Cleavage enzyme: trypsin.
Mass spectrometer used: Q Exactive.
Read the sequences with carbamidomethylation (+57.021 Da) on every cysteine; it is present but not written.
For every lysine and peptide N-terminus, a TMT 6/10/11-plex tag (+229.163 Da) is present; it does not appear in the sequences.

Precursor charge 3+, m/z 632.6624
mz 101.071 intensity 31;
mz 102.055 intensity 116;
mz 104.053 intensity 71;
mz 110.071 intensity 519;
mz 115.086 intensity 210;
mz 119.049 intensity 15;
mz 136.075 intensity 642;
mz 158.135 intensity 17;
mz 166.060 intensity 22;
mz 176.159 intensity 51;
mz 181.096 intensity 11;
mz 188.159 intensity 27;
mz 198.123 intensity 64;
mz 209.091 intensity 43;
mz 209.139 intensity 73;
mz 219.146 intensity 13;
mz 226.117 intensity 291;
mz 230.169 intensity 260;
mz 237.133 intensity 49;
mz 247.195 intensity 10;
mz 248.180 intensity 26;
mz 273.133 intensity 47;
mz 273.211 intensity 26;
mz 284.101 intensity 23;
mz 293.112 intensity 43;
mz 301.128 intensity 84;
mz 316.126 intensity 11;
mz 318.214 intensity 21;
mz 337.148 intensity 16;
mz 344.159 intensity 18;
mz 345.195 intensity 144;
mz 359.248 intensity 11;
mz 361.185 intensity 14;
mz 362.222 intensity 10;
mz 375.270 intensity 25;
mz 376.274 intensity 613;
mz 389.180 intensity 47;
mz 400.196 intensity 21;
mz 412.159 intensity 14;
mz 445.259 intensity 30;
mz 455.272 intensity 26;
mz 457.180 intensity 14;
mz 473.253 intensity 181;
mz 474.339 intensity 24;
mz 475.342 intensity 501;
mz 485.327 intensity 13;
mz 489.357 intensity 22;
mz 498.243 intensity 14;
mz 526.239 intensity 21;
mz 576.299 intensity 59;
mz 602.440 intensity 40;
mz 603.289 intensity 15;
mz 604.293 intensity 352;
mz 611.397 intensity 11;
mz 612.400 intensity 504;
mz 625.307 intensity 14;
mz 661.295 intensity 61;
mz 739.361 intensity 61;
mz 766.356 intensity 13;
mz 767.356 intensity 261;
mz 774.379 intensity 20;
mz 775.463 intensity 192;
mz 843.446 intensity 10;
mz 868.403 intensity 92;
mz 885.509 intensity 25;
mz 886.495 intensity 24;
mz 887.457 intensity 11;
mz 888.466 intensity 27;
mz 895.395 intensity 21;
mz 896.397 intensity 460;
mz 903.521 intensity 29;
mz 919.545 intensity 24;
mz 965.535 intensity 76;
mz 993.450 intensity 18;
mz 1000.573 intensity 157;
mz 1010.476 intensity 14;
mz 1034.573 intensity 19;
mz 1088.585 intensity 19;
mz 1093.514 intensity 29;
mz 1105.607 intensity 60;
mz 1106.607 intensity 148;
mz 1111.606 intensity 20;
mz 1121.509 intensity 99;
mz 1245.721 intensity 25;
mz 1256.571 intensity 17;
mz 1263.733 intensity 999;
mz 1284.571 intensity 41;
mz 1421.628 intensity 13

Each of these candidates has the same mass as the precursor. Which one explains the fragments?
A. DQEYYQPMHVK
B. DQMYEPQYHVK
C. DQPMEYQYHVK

B

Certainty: 99%
Identified fragments:
376.274 y1
475.342 y2
612.400 y3
775.463 y4
903.521 y5
1000.573 y6
345.195 b1
473.253 b2
604.293 b3
767.356 b4
896.397 b5
993.450 b6
1121.509 b7
1284.571 b8
1421.628 b9
359.248 y1-NH3
886.495 y5-NH3
1111.606 y7-H2O
445.259 a2
576.299 a3
739.361 a4
868.403 a5
1093.514 a7
1256.571 a8
198.123 int PQ-CO
209.139 int HV-CO
226.117 int PQ
237.133 int HV
273.133 int YH-CO
293.112 int YE
301.128 int YH
389.180 int PQY
400.196 int YHV
526.239 int PQYH
625.307 int PQYHV
101.071 imm. Q
102.055 imm. E
104.053 imm. M
110.071 imm. H
136.075 imm. Y
230.169 cleaved tag